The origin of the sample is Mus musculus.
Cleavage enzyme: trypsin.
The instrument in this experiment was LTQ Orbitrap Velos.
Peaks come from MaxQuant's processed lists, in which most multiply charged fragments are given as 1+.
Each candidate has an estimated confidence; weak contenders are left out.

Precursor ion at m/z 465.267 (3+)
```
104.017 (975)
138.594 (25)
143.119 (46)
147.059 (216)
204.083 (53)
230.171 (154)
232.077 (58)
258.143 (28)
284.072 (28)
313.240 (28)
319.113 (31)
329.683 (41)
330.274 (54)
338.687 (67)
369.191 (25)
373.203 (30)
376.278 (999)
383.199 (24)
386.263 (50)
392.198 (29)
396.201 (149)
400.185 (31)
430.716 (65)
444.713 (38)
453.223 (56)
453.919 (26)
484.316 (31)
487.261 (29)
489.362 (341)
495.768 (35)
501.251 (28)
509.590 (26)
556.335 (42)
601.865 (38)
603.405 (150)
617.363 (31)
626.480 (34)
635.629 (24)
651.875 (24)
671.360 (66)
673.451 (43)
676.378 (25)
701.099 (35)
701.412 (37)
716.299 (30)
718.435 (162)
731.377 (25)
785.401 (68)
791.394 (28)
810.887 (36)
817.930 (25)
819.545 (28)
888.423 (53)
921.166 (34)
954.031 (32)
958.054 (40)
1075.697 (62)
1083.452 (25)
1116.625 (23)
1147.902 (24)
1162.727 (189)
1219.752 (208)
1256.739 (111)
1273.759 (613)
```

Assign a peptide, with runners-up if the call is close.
{"C(pam)GSK(tmt)DNIK(tmt)": "99%"}

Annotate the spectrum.
147.059 -> a(1); 204.083 -> a(2); 230.171 -> tag ion; 232.077 -> b(2); 319.113 -> b(3); 329.683 -> b(4)-18^2; 338.687 -> b(4)^2; 376.278 -> y(1); 396.201 -> b(5)^2; 444.713 -> b(6)-17^2; 453.223 -> b(6)^2; 489.362 -> y(2); 501.251 -> b(7)-17^2; 601.865 -> y(7)-17^2; 603.405 -> y(3); 701.412 -> y(4)-17; 718.435 -> y(4); 791.394 -> b(5); 888.423 -> b(6)-17; 1075.697 -> y(5); 1162.727 -> y(6); 1219.752 -> y(7)

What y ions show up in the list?
y1, y2, y3, y4, y5, y6 and y7.

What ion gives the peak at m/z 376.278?
That peak, m/z 376.278, is y(1): the last residue (K), charge 1+.

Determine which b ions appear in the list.
b2, b3, b4, b5 and b6.

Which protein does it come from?
Microtubule-associated protein tau (Mapt, P10637), residues 583 to 590; the same sequence is also encoded elsewhere (other genes: 3).